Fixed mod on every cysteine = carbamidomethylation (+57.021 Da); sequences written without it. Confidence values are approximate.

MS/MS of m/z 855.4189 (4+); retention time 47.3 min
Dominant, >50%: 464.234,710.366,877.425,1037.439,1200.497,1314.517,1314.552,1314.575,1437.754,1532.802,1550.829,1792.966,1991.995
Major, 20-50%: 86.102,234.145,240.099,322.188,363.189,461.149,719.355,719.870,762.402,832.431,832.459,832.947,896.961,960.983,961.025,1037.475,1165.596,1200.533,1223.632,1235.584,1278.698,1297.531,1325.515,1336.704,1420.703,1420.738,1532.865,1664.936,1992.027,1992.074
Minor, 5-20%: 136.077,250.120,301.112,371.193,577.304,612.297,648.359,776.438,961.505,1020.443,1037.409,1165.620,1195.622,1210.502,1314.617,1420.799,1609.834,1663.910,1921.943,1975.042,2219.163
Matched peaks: immonium Y at 136.077, y2 at 234.145, b3 at 322.188, y3 at 363.189, int(LEQ) at 371.193, int(CDNA) at 461.149, y4 at 464.234, y6 at 648.359, b14-H2O++ at 710.366, y7 at 762.402, b16++ at 832.459, y8 at 877.425, b18++ at 961.025, y9-NH3 at 1020.443, y9 at 1037.439, a12 at 1195.622, y10 at 1200.533, b12 at 1223.632, y11-NH3 at 1297.531, y11 at 1314.552, b13 at 1336.704, b14-NH3 at 1420.703, b14 at 1437.754, b15-H2O at 1532.802, b15 at 1550.829, b16 at 1663.910, b17 at 1792.966, b19-NH3 at 1975.042, b19 at 1992.074, b21 at 2219.163
Candidate: LAHSGQGSLRDTITLLEQAINYCDNAITESK
Confidence: 65%
Next best: LAHSGQGSLRDTLTLLEQAINYCDNAITESK, 35%
The sequence fits with Ile and with Leu.
Measured neutral mass: 3417.646 Da

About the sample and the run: Sample details: organism: Helicobacter pylori. The protease used was trypsin.